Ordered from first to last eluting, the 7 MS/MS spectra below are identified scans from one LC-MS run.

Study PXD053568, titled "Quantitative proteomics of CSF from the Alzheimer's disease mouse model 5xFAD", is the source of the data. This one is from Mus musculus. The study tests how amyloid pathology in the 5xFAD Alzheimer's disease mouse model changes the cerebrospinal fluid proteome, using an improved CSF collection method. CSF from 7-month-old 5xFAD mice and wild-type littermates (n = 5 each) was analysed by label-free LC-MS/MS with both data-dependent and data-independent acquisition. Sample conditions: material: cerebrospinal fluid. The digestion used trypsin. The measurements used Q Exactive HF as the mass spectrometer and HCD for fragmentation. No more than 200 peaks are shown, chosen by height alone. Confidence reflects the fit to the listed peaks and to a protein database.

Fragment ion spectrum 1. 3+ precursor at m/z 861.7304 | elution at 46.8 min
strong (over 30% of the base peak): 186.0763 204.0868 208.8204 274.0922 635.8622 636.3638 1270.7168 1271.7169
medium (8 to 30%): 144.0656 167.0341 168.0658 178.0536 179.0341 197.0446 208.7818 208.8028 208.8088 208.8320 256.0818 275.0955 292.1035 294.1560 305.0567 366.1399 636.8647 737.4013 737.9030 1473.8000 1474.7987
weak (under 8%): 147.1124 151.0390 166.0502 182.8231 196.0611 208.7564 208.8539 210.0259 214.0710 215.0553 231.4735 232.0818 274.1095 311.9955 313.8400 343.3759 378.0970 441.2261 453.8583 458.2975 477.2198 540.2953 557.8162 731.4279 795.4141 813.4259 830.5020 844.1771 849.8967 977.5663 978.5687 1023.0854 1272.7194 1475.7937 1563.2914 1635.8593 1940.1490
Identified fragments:
147.11 y(1)+
458.30 y(4)+
731.43 y(7)+
830.50 y(8)+
977.57 y(9)+
557.82 y(10)++
294.16 b(3)+
441.23 b(4)+
540.30 b(5)+
813.43 b(8)+
795.41 b(8)-H2O+
144.07 oxonium HexNAc fragment
168.07 oxonium HexNAc-2H2O
186.08 oxonium HexNAc-H2O
204.09 oxonium HexNAc
274.09 oxonium NeuAc-H2O
292.10 oxonium NeuAc
366.14 oxonium HexHexNAc
635.86 Y0++
737.40 Y1++
1270.72 Y0+
1473.80 Y1+
275.10 oxonium NeuAc-H2O isotope
636.36 Y0++ isotope
636.86 Y0++ 2nd isotope
737.90 Y1++ isotope
978.57 y(9)+ isotope
1271.72 Y0+ isotope
1272.72 Y0+ 2nd isotope
1474.80 Y1+ isotope
1475.79 Y1+ 2nd isotope
Best match: GVHFVTTAPTLK with O-linked sugar of composition HexNAc2Hex2NeuAc2 (+1312.455 Da); the site is not settled
How sure: very likely

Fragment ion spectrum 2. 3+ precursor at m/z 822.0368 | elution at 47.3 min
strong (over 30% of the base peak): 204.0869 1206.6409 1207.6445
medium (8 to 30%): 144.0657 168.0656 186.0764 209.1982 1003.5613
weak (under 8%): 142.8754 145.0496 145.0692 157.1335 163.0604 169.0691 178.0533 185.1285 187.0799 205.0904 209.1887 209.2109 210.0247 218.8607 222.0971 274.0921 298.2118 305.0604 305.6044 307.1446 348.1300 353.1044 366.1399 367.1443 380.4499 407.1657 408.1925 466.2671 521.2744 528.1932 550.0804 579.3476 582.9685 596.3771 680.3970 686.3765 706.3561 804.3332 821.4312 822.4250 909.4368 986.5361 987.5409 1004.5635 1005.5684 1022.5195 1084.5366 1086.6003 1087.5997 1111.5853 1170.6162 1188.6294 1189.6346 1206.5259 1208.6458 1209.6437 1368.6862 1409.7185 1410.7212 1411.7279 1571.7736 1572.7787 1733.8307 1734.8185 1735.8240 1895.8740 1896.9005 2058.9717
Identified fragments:
408.19 y(3)+
185.13 b(2)+
596.38 b(6)+
157.13 a(2)+
144.07 oxonium HexNAc fragment
168.07 oxonium HexNAc-2H2O
186.08 oxonium HexNAc-H2O
204.09 oxonium HexNAc
366.14 oxonium HexHexNAc
528.19 oxonium Hex2HexNAc
1003.56 Y0+
1206.64 Y1+
1409.72 Y2+
1571.77 Y3+
1733.83 Y4+
1895.87 Y5+
298.21 int IIA
145.07 oxonium HexNAc fragment isotope
169.07 oxonium HexNAc-2H2O isotope
187.08 oxonium HexNAc-H2O isotope
205.09 oxonium HexNAc isotope
367.14 oxonium HexHexNAc isotope
1004.56 Y0+ isotope
1005.57 Y0+ 2nd isotope
1207.64 Y1+ isotope
1208.65 Y1+ 2nd isotope
1209.64 Y1+ 3rd isotope
1410.72 Y2+ isotope
1411.73 Y2+ 2nd isotope
1572.78 Y3+ isotope
Best match: AIIAN(HexNAc4Hex4)LTC(cam)K
How sure: very likely
Formula: C99H170N16O53S | Precursor error: +2.7 ppm | Bonds covered: 2 of 8

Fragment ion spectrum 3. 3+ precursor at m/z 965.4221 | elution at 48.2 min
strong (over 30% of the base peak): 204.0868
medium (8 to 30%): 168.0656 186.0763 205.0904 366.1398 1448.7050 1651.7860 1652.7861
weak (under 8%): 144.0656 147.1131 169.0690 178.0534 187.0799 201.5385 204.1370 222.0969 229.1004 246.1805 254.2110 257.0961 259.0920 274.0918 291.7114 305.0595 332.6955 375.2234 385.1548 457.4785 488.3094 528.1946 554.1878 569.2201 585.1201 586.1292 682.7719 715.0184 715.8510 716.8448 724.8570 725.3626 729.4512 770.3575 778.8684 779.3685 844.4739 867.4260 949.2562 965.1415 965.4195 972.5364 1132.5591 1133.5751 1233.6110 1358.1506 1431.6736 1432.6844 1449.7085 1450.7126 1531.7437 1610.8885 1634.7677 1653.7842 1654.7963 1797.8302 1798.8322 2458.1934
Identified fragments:
147.11 y(1)+
375.22 y(3)+
488.31 y(4)+
729.45 y(6)+
844.47 y(7)+
972.54 y(8)+
1132.56 y(9)+
1233.61 y(10)+
144.07 oxonium HexNAc fragment
168.07 oxonium HexNAc-2H2O
186.08 oxonium HexNAc-H2O
204.09 oxonium HexNAc
366.14 oxonium HexHexNAc
528.19 oxonium Hex2HexNAc
724.86 Y0++
1448.71 Y0+
1651.79 Y1+
1797.83 Y1+Fuc+
169.07 oxonium HexNAc-2H2O isotope
187.08 oxonium HexNAc-H2O isotope
205.09 oxonium HexNAc isotope
725.36 Y0++ isotope
1449.71 Y0+ isotope
1450.71 Y0+ 2nd isotope
1652.79 Y1+ isotope
1653.78 Y1+ 2nd isotope
1654.80 Y1+ 3rd isotope
1798.83 Y1+Fuc+ isotope
Best match: N(HexNAc4Hex3Fuc1)TTC(cam)QDLQIEVK as its M+1 isotope
How sure: very likely
Formula: C115H193N21O62S | Bonds covered: 8 of 11

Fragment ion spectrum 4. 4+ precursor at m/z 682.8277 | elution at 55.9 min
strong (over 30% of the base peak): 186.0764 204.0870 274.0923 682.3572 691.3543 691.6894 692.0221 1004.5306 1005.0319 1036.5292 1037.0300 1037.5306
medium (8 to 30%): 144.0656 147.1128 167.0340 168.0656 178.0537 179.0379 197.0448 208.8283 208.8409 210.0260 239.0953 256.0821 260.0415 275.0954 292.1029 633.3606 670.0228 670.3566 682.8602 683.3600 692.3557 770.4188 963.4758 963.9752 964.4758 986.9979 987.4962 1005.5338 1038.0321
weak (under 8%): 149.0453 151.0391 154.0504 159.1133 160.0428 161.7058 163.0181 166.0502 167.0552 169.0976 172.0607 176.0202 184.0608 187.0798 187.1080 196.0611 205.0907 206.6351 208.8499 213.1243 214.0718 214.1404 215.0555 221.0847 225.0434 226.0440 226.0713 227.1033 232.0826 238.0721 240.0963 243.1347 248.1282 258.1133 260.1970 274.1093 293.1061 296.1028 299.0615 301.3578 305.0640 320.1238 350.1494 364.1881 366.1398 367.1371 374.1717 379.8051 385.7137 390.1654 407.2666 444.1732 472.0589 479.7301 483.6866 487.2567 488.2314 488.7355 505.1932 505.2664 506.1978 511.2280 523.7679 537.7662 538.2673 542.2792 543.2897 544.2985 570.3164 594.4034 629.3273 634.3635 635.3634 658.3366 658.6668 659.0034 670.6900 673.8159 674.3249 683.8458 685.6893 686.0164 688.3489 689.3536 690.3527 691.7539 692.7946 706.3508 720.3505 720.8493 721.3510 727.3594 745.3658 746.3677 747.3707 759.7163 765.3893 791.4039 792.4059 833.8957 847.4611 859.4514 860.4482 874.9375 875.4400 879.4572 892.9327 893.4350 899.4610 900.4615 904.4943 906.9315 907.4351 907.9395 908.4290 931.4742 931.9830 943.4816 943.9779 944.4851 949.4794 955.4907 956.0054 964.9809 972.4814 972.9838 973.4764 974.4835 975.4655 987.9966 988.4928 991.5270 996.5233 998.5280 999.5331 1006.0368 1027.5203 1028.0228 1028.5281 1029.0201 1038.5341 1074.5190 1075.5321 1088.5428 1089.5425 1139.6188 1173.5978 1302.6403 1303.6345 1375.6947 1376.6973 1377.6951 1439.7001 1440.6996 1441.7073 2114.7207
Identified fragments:
147.11 y(1)+
407.27 y(3)+
633.36 y(5)+
770.42 y(6)+
385.71 y(6)++
899.46 y(7)+
998.53 y(8)+
765.39 y(13)++
943.48 y(16)++
987.00 y(17)++
187.11 b(2)+
543.29 b(5)+
975.47 b(9)+
488.23 b(9)++
1074.52 b(10)+
1173.60 b(11)+
1302.64 b(12)+
1439.70 b(13)+
720.35 b(13)++
906.93 b(16)++
963.48 b(17)++
169.10 b(2)-H2O+
1375.69 b(13)-CH4SO+
159.11 a(2)+
144.07 oxonium HexNAc fragment
168.07 oxonium HexNAc-2H2O
186.08 oxonium HexNAc-H2O
204.09 oxonium HexNAc
274.09 oxonium NeuAc-H2O
292.10 oxonium NeuAc
366.14 oxonium HexHexNAc
691.35 Y0+++
1036.53 Y0++
227.10 int PE
374.17 int PEF
487.26 int PEFL
511.23 int HPEF
187.08 oxonium HexNAc-H2O isotope
205.09 oxonium HexNAc isotope
275.10 oxonium NeuAc-H2O isotope
293.11 oxonium NeuAc isotope
488.74 b(9)++ isotope
634.36 y(5)+ isotope
635.36 y(5)+ 2nd isotope
691.69 Y0+++ isotope
692.02 Y0+++ 2nd isotope
692.36 Y0+++ 3rd isotope
720.85 b(13)++ isotope
721.35 b(13)++ 2nd isotope
900.46 y(7)+ isotope
907.44 b(16)++ isotope
907.94 b(16)++ 2nd isotope
943.98 y(16)++ isotope
944.49 y(16)++ 2nd isotope
963.98 b(17)++ isotope
964.48 b(17)++ 2nd isotope
964.98 b(17)++ 3rd isotope
987.50 y(17)++ isotope
988.00 y(17)++ 2nd isotope
988.49 y(17)++ 3rd isotope
999.53 y(8)+ isotope
1037.03 Y0++ isotope
1037.53 Y0++ 2nd isotope
1038.03 Y0++ 3rd isotope
1303.63 b(12)+ isotope
1376.70 b(13)-CH4SO+ isotope
1377.70 b(13)-CH4SO+ 2nd isotope
1440.70 b(13)+ isotope
1441.71 b(13)+ 2nd isotope
Best match: VSEARPSTM(ox)VVEHPEFLK and O-linked sugar of composition HexNAc1Hex1NeuAc1 (+656.228 Da), position not fixed by the fragments
How sure: very likely

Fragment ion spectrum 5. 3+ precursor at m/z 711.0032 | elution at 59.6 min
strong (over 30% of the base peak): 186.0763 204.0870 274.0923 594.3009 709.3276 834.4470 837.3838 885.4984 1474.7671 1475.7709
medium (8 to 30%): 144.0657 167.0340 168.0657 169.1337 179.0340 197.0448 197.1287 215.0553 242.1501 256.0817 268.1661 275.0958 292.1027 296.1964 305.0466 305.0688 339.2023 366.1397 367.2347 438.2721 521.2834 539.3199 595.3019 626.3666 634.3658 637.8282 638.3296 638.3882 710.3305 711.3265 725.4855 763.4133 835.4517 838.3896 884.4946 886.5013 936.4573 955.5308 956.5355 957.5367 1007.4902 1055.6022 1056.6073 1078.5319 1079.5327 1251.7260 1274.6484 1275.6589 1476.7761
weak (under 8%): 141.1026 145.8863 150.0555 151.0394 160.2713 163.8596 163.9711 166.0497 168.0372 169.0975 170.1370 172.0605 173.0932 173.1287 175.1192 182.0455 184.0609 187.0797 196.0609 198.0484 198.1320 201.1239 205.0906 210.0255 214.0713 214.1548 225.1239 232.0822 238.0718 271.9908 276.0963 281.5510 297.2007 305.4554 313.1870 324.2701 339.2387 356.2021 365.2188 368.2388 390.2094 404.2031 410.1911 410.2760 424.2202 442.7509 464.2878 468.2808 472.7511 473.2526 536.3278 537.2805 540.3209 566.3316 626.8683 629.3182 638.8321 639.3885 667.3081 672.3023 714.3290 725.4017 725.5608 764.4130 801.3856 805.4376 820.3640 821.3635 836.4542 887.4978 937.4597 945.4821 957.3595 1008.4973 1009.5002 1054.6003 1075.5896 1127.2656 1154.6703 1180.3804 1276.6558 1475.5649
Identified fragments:
175.12 y(1)+
390.21 y(3)+
537.28 y(4)+
594.30 y(5)+
709.33 y(6)+
837.38 y(7)+
936.46 y(8)+
1007.49 y(9)+
1078.53 y(10)+
1274.65 y(12)+
637.83 y(12)++
201.12 b(2)+
468.28 b(5)+
539.32 b(6)+
638.39 b(7)+
820.36 y(7)-NH3+
410.19 y(7)-H2O++
629.32 y(12)-NH3++
173.13 a(2)+
144.07 oxonium HexNAc fragment
168.07 oxonium HexNAc-2H2O
186.08 oxonium HexNAc-H2O
204.09 oxonium HexNAc
274.09 oxonium NeuAc-H2O
292.10 oxonium NeuAc
366.14 oxonium HexHexNAc
1474.77 Y0+
169.13 int PV-CO
197.13 int PV
242.15 int VAA
268.17 int PVA
339.20 int PVAA
438.27 int PVAAV
566.33 int PVAAVQ
170.14 int PV-CO isotope
187.08 oxonium HexNAc-H2O isotope
198.13 int PV isotope
205.09 oxonium HexNAc isotope
275.10 oxonium NeuAc-H2O isotope
276.10 oxonium NeuAc-H2O 2nd isotope
540.32 b(6)+ isotope
595.30 y(5)+ isotope
638.33 y(12)++ isotope
638.83 y(12)++ 2nd isotope
639.39 b(7)+ isotope
710.33 y(6)+ isotope
821.36 y(7)-NH3+ isotope
838.39 y(7)+ isotope
937.46 y(8)+ isotope
1008.50 y(9)+ isotope
1009.50 y(9)+ 2nd isotope
1079.53 y(10)+ isotope
1275.66 y(12)+ isotope
1276.66 y(12)+ 2nd isotope
1475.77 Y0+ isotope
1476.78 Y0+ 2nd isotope
Best match: VTPVAAVQDGFTNR and O-linked sugar of composition HexNAc1Hex1NeuAc1 (+656.228 Da), position not fixed by the fragments
How sure: very likely

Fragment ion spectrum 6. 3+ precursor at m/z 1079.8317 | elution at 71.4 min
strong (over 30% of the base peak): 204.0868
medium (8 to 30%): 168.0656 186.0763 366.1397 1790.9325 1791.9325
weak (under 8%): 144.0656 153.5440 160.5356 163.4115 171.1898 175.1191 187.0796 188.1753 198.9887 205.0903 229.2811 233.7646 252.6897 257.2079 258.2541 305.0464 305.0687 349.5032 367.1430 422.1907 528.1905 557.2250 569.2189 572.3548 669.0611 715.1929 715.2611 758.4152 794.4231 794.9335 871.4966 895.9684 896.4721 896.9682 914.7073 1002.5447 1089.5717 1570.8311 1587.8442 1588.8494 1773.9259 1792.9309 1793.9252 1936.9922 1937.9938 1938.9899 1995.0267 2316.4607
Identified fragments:
175.12 y(1)+
572.35 y(5)+
758.42 y(7)+
871.50 y(8)+
1002.54 y(9)+
1089.57 y(10)+
144.07 oxonium HexNAc fragment
168.07 oxonium HexNAc-2H2O
186.08 oxonium HexNAc-H2O
204.09 oxonium HexNAc
366.14 oxonium HexHexNAc
528.19 oxonium Hex2HexNAc
794.42 Y0++
895.97 Y1++
1587.84 Y0+
1790.93 Y1+
1936.99 Y1+Fuc+
187.08 oxonium HexNAc-H2O isotope
205.09 oxonium HexNAc isotope
367.14 oxonium HexHexNAc isotope
896.47 Y1++ isotope
896.97 Y1++ 2nd isotope
1588.85 Y0+ isotope
1791.93 Y1+ isotope
1792.93 Y1+ 2nd isotope
1793.93 Y1+ 3rd isotope
1937.99 Y1+Fuc+ isotope
1938.99 Y1+Fuc+ 2nd isotope
Best match: LLAN(HexNAc5Hex3Fuc1)SSMLGEGQVLR as its M+2 isotope
How sure: very likely
Formula: C131H223N25O66S | Bonds covered: 6 of 14

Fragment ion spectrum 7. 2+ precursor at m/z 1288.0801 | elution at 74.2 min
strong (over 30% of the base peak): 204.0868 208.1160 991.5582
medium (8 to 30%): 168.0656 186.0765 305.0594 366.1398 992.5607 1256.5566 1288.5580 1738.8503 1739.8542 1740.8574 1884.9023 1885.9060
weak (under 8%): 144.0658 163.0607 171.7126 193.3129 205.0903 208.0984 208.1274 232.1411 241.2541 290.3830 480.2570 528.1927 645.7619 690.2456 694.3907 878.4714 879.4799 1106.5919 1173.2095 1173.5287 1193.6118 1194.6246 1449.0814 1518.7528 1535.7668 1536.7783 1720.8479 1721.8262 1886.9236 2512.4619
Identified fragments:
232.14 y(2)+
480.26 y(4)+
694.39 y(6)+
991.56 y(9)+
1106.59 y(10)+
1193.61 y(11)+
144.07 oxonium HexNAc fragment
168.07 oxonium HexNAc-2H2O
186.08 oxonium HexNAc-H2O
204.09 oxonium HexNAc
366.14 oxonium HexHexNAc
528.19 oxonium Hex2HexNAc
1535.77 Y0+
1738.85 Y1+
1884.90 Y1+Fuc+
205.09 oxonium HexNAc isotope
992.56 y(9)+ isotope
1194.62 y(11)+ isotope
1536.78 Y0+ isotope
1739.85 Y1+ isotope
1740.86 Y1+ 2nd isotope
1885.91 Y1+Fuc+ isotope
1886.92 Y1+Fuc+ 2nd isotope
Best match: EN(HexNAc2Hex3Fuc1)VSDPSLTITFGR as its M+1 isotope
How sure: very likely
Formula: C106H172N20O53 | Bonds covered: 6 of 13